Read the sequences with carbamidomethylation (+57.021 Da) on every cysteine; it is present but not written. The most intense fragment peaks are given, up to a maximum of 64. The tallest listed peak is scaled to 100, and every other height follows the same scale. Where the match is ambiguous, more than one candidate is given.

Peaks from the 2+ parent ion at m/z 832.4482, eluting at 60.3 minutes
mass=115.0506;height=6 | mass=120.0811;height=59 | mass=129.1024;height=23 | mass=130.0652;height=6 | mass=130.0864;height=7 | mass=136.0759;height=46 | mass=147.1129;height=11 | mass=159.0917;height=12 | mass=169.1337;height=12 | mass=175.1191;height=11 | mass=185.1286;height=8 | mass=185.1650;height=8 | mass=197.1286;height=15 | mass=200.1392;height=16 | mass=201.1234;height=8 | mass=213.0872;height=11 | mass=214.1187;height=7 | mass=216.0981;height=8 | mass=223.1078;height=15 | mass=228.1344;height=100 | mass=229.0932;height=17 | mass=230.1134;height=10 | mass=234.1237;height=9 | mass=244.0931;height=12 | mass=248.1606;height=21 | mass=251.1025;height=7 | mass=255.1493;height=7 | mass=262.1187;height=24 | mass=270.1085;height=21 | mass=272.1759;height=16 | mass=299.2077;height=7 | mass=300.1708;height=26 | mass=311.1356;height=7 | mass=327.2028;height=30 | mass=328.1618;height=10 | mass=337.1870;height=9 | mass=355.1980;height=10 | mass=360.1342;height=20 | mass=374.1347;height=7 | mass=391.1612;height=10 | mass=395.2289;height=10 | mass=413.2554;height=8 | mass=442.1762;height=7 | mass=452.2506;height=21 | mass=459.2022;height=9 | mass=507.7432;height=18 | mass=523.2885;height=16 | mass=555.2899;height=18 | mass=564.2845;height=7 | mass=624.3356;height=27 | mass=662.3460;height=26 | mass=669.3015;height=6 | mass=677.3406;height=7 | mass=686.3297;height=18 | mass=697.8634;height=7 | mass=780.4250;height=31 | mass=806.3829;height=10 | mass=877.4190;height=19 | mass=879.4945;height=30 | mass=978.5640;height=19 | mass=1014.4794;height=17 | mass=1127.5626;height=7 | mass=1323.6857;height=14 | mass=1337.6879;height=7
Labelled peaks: 147.1129 (y1 +K), 248.1606 (y2 +T), 395.2289 (y3 +F), 452.2506 (y4 +G), 523.2885 (y5 +A), 624.3356 (y6 +T), 780.4250 (y8 +GV), 879.4945 (y9 +V), 978.5640 (y10 +V), 1337.6879 (y13 +NNM), 115.0506 (b1 +(carb)-A), 228.1344 (b2 +L), 327.2028 (b3 +V), 555.2899 (b5 +NN), 686.3297 (b6 +M), 129.1024 (y1-H2O), 130.0864 (y1-NH3), 669.3015 (b6-NH3), 200.1392 (a2), 299.2077 (a3), 201.1234 (int(VT)), 214.1187 (int(VN)), 229.0932 (int(NN)), 230.1134 (int(TAG)), 328.1618 (int(VNN)), 360.1342 (int(NNM)), 459.2022 (int(VNNM)), 120.0811 (imm(F))
Match: (carb)-ALVNNMVVGVTAGFTK (prob. 90%)
Modifications: carbamylation on the N-terminus; Theoretical neutral mass: 1662.8763 Da; Precursor error: +3.3 ppm; Intensity explained: 55%; Bonds covered: 13 of 15; Protein match: Large ribosomal subunit protein uL6 (rplF, A0A191W6I6); Residues: 70-85; Taxon: Vibrio anguillarum; Residues whose order the peaks leave open: G9-V10

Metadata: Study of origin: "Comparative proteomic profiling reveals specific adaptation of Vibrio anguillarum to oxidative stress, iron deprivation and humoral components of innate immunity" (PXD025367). Sample organism: Vibrio anguillarum. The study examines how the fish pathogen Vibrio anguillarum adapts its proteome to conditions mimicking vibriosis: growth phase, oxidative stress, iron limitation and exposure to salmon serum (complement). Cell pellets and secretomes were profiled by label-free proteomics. Cleaved with trypsin. Spectra were acquired by HCD fragmentation; the instrument was Q Exactive.